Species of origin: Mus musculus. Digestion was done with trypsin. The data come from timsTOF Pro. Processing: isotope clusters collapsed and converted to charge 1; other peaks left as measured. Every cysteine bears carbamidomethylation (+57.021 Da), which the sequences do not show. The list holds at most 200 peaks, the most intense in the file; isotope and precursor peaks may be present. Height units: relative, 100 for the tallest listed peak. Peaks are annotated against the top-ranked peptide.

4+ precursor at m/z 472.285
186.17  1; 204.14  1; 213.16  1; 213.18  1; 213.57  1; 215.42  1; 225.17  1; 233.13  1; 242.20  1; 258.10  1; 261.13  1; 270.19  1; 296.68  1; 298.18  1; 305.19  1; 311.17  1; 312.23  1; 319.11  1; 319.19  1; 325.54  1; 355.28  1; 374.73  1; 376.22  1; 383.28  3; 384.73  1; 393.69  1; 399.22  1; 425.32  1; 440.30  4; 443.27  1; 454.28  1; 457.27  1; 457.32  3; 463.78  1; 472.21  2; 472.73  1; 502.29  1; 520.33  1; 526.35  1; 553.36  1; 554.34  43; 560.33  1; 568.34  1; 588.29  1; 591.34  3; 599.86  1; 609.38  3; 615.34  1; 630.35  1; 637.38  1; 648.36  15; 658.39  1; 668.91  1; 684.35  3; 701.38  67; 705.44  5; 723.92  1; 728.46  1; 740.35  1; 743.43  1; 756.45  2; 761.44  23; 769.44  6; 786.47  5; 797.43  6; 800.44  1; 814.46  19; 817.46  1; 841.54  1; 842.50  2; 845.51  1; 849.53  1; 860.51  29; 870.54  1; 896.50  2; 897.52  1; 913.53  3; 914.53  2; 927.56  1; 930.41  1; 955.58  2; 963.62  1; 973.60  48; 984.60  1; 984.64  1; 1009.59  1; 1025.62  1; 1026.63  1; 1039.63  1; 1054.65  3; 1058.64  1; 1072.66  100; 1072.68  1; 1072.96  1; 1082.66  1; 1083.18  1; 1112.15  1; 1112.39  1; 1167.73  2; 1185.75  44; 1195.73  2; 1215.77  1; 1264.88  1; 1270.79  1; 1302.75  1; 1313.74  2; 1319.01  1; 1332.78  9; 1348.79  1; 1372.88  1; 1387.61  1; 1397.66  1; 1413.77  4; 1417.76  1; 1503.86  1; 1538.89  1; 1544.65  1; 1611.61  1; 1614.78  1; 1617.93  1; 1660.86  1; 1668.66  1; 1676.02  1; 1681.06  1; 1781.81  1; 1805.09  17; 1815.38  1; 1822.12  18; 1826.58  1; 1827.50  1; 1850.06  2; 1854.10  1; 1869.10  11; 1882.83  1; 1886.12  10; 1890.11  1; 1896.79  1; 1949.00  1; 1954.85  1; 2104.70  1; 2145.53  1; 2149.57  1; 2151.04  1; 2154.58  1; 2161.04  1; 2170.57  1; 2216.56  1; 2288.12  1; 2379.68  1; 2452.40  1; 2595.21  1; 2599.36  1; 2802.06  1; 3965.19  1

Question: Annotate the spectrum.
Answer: 204.14 y2; 454.28 y4; 591.34 y5; 648.36 y6; 761.44 y7; 860.51 y8; 973.60 y9; 1072.66 y10; 1185.75 y11; 1332.78 y12; 723.92 y13²⁺; 1503.86 y14; 383.28 b3; 440.30 b4; 554.34 b5; 701.38 b6; 814.46 b7; 913.53 b8; 457.27 b8²⁺; 658.39 y12-NH3²⁺; 637.38 b6-CH4SO; 684.35 b6-NH3; 797.43 b7-NH3; 399.22 b7-NH3²⁺; 849.53 b8-CH4SO; 896.50 b8-NH3; 1009.59 b9-NH3; 1676.02 b16-CH4SO; 242.20 a2; 355.28 a3; 526.35 a5; 786.47 a7; 1886.12 prec; 213.16 internal IV; 261.13 internal M[+15.9949]I; 312.23 internal VIV; 319.11 internal GNM[+15.9949]; 425.32 internal IVIV; 914.53 b8+i

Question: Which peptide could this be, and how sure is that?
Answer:
1. RLLGNM[+15.9949]IVIVLGHHLGK, 99%

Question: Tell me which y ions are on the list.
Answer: y2, y4, y5, y6, y7, y8, y9, y10, y11, y12, y13 and y14.

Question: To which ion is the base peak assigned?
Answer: m/z 1072.66 is assigned as y10, that is, the last 10 residues (VIVLGHHLGK), charge 1+.

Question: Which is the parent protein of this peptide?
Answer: Hemoglobin subunit beta-1 (Hbb-b1, P02088), residues 105 to 121; number of other genes with the same peptide: 3.

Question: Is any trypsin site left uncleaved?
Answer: 1 left uncut: after R1.